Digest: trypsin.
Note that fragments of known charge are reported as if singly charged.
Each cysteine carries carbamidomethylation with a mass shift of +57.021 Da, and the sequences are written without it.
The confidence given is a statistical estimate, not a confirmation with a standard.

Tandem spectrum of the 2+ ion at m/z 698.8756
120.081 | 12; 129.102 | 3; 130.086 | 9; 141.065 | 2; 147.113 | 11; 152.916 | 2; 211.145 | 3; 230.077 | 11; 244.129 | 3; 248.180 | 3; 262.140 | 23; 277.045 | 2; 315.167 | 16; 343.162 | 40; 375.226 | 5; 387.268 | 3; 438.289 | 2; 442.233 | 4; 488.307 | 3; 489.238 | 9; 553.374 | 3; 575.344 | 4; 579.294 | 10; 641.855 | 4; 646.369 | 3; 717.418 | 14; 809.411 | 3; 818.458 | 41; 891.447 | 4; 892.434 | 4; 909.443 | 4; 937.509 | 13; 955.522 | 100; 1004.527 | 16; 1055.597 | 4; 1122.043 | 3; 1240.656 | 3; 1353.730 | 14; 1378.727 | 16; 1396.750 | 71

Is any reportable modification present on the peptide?
Yes, specifically carbamylation on the N-terminus.

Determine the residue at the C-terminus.
Lysine, written K.

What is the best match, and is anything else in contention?
(carb)-ADLVHTAASLLDK
Confidence: 0.90

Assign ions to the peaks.
| m/z | ion |
|---|---|
| 955.522 | y9 |
| 1396.750 | parent |
| 818.458 | y8 |
| 343.162 | b3 |
| 262.140 | y2 |
| 315.167 | a3 |
| 1004.527 | b10-18 |
| 717.418 | y7 |
| 937.509 | y9-18 |
| 230.077 | b2 |
| 147.113 | y1 |
| 579.294 | b5 |
| 130.086 | y1-17 |
| 375.226 | y3 |
| 641.855 | y12^2+ |
| 442.233 | b4 |
| 909.443 | b9 |
| 575.344 | y5 |
| 891.447 | b9-18 |
| 646.369 | y6 |
| 129.102 | y1-18 |
| 244.129 | y2-18 |
| 488.307 | y4 |

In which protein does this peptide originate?
U5 small nuclear ribonucleoprotein 200 kDa helicase (LOC118278594, A0A9R0F426, Spodoptera frugiperda), residues 959 to 971; the same sequence is also encoded elsewhere (other genes: 3).

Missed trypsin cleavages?
No.